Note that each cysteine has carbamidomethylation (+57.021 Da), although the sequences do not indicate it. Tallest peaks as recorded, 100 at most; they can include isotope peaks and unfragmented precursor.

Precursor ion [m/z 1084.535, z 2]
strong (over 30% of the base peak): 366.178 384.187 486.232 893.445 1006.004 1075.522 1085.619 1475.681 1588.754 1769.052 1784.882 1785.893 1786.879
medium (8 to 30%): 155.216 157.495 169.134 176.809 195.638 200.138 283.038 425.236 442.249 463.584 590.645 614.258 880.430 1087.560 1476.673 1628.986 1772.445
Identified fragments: 486.232 y4+, 1087.560 y10+, 1475.681 y14+, 1588.754 y15+, 1784.882 y17+, 384.187 b5+, 366.178 b5-H2O+, 1075.522 prec-H2O++, 1476.673 y14+ 13C, 1785.893 y17+ 13C
Best candidate: TGPGAPVLDSADAAAQFIDSHK - 60%

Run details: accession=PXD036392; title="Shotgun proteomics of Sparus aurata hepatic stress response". The sample analysed here came from Sparus aurata. Sample conditions: material: liver; trial: overcrowding; time: 54 days. Protease for the digest: trypsin. Mass spectrometer: Q Exactive.